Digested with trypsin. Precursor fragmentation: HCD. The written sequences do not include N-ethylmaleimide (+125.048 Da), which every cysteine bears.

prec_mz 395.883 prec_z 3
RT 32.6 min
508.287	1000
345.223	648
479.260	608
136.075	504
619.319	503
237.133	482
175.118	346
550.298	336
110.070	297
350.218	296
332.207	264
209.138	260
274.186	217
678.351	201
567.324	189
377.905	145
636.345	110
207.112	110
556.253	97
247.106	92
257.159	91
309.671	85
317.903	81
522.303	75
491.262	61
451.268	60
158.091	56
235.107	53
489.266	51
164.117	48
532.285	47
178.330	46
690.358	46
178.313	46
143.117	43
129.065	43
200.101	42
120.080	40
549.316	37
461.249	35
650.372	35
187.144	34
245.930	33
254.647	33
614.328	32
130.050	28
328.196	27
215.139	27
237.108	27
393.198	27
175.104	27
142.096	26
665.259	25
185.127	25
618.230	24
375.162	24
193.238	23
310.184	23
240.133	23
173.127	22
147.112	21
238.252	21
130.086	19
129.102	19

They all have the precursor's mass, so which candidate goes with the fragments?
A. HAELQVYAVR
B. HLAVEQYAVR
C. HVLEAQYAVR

Best fit: C

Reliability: secure
What each peak is:
110.07 → immonium H
136.08 → immonium Y
158.09 → y1-NH3
175.12 → y1
200.10 → AQ internal
207.11 → YA-CO internal
209.14 → a2
235.11 → YA internal
237.13 → b2
240.13 → b4^2
254.65 → y4^2
257.16 → y2-NH3
274.19 → y2
328.20 → y3-NH3
332.21 → b3-H2O
345.22 → y3
350.22 → b3
451.27 → a4
461.25 → b4-H2O
479.26 → b4
491.26 → y4-NH3
508.29 → y4
522.30 → a5
532.29 → b5-H2O
550.30 → b5
619.32 → y5-NH3
636.35 → y5
678.35 → b6
690.36 → y6-NH3